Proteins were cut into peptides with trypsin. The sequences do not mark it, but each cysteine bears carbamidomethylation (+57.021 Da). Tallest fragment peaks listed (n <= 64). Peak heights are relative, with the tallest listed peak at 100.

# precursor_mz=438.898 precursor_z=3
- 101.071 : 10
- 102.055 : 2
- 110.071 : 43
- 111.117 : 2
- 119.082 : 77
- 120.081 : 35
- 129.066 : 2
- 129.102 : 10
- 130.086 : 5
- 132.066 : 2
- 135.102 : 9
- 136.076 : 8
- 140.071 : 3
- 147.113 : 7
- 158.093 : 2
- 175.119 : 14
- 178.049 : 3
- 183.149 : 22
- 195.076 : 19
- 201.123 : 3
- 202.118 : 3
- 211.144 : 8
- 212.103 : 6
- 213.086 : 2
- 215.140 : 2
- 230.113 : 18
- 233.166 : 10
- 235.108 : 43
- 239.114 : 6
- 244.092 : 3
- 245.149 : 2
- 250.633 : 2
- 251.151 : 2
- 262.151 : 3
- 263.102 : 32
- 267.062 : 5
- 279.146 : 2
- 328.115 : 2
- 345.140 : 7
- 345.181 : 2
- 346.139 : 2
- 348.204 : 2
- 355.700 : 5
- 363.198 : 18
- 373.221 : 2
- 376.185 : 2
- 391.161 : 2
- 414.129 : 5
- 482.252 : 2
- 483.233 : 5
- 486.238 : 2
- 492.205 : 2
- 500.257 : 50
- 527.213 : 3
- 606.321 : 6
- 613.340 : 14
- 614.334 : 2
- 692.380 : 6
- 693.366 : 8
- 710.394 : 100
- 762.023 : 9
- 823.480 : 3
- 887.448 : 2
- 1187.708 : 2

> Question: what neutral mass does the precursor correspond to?
(m/z − 1.00728) × 3 = 1313.672 Da.

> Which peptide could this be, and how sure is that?
TQDFIPIHTSR
Probability: 99%
Alternative assignments: none

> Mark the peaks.
y6 (710.394), y4 (500.257), int DF-CO (235.108), imm H (110.071), imm F (120.081), int DF (263.102), int IP-CO (183.149), y3 (363.198), b2 (230.113), y1 (175.119), y5 (613.340), imm Q (101.071), y6-NH3 (693.366), int IP (211.144), b3 (345.140), y6-H2O (692.380), b2-H2O (212.103), int HT (239.114), y6++ (355.700), y4-NH3 (483.233), int QD (244.092), a2 (202.118), y2 (262.151), y7 (823.480), int QDF (391.161), int IH (251.151), int PIH (348.204), b2-NH3 (213.086), b3-NH3 (328.115), y1-NH3 (158.093), int DFI (376.185), b4 (492.205), y4++ (250.633)

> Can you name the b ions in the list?
b2, b3 and b4.

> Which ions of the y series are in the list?
y1, y2, y3, y4, y5, y6 and y7.